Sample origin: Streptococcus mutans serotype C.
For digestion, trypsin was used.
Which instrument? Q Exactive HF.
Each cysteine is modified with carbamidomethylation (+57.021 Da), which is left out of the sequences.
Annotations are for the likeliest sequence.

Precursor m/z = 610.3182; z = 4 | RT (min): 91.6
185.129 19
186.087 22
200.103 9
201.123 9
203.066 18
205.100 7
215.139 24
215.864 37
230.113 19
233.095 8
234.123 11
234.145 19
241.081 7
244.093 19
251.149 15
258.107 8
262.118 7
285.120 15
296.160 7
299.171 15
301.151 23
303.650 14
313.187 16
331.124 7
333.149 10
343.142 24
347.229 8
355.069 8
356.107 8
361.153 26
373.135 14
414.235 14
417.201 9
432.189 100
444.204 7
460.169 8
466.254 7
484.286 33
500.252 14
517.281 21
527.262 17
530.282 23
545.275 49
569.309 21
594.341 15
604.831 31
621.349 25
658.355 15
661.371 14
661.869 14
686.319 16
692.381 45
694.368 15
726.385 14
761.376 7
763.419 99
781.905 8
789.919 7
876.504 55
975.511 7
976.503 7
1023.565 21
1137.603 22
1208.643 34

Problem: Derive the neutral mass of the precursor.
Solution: 2437.244 Da, the result of (m/z minus 1.00728) times 4.

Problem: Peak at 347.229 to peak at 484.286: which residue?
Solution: A residue mass of 137.059, that of histidine (H), matches the observed gap of 137.057.

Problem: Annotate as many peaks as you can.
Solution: 234.145 y2 | 347.229 y3 | 484.286 y4 | 621.349 y5 | 692.381 y6 | 763.419 y7 | 876.504 y8 | 1023.565 y9 | 1137.603 y10 | 569.309 y10 2+ | 1208.643 y11 | 604.831 y11 2+ | 661.371 y12 2+ | 789.919 y14 2+ | 233.095 b2 | 361.153 b3 | 432.189 b4 | 545.275 b5 | 658.355 b6 | 343.142 b3-H2O | 527.262 b5-H2O | 205.100 a2 | 517.281 a5 | 185.129 int AI | 186.087 int AN | 200.103 int QA | 201.123 int LS | 203.066 int SD | 230.113 int TQ | 234.123 int NF-CO | 244.093 int DQ | 251.149 int HL | 258.107 int QE | 262.118 int NF | 299.171 int IAN | 301.151 int TQA | 313.187 int QAI | 331.124 int SDQ | 373.135 int DQE | 414.235 int TQAI | 417.201 int AAHH | 444.204 int LSDQ | 460.169 int SDQE | 661.869 y12 2+ isotope

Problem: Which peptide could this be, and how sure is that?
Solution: MTQAILSDQEIANFIAAHHLSK
Estimated probability: 0.99
Could also be: none

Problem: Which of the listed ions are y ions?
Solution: y2, y3, y4, y5, y6, y7, y8, y9, y10, y11, y12 and y14.

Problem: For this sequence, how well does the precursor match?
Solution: The theoretical m/z is 610.3179, which gives an error of +0.5 ppm.

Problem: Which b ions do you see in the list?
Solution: b2, b3, b4, b5 and b6.